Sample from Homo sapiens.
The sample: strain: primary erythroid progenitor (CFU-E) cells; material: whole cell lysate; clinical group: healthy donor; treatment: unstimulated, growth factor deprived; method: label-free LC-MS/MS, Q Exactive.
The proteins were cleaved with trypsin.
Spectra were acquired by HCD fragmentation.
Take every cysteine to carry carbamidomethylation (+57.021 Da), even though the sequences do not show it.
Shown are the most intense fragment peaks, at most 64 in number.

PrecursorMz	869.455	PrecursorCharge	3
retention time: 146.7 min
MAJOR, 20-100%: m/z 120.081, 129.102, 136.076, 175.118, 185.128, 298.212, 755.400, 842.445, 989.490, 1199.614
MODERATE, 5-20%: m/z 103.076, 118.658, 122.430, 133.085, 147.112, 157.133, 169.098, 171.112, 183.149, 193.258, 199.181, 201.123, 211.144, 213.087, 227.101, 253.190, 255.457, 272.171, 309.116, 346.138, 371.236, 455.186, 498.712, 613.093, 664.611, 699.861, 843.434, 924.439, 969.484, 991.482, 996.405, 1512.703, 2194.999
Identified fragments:
120.081 → immonium F
157.133 → a2+
169.098 → PA internal
175.118 → y1+
183.149 → LP-CO internal
185.128 → b2+
201.123 → LS internal
211.144 → LP internal
213.087 → PD internal
227.101 → EP internal
272.171 → y2+
298.212 → b3+
371.236 → y3+
455.186 → EPNN internal
755.400 → y7+
842.445 → y8+
989.490 → y9+
Putative peptide: AILLPDLSEPNNEPLFSPASEVPR selected as M+1
Chance of being right: 0.75
Next best: AILLPDLSEPNN(+0.98)EPLFSPASEVPR (0.10); AILLPDLSEPN(+0.98)NEPLFSPASEVPR (0.05)
Protein: Protein ELYS (AHCTF1, Q8WYP5)
Residues: 2104-2127
Species: Homo sapiens
Observed mass: 2605.343 Da (M+1 peak)